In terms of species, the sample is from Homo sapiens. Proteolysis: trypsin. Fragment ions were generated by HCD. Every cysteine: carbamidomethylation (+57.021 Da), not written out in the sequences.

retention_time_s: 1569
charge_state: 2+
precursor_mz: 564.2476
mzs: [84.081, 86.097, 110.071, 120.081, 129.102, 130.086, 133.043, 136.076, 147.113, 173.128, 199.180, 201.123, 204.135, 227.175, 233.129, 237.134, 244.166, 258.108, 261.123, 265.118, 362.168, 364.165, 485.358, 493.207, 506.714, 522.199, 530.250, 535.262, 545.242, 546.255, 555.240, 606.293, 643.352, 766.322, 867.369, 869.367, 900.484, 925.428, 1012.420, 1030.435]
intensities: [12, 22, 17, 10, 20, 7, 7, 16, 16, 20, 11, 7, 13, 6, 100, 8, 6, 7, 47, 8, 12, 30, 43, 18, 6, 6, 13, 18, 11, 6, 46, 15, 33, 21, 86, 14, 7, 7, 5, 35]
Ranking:
  PYTCIECGK (99%)
Chemical formula: C47H74N12O16S2; Matched intensity: 69%; Bond coverage: 8 of 8; Precursor neutral mass: 1126.481 Da
Ion assignments: 147.113: y1; 204.135: y2; 364.165: y3; 493.207: y4; 606.293: y5; 766.322: y6; 867.369: y7; 1030.435: y8; 261.123: b2; 362.168: b3; 522.199: b4; 129.102: y1-H2O; 130.086: y1-NH3; 1012.420: y8-H2O; 506.714: y8-H2O++; 233.129: a2; 555.240: precursor-H2O++; 265.118: internal YT; 84.081: imm K-NH3; 86.097: imm L/I; 133.043: imm C(cam); 136.076: imm Y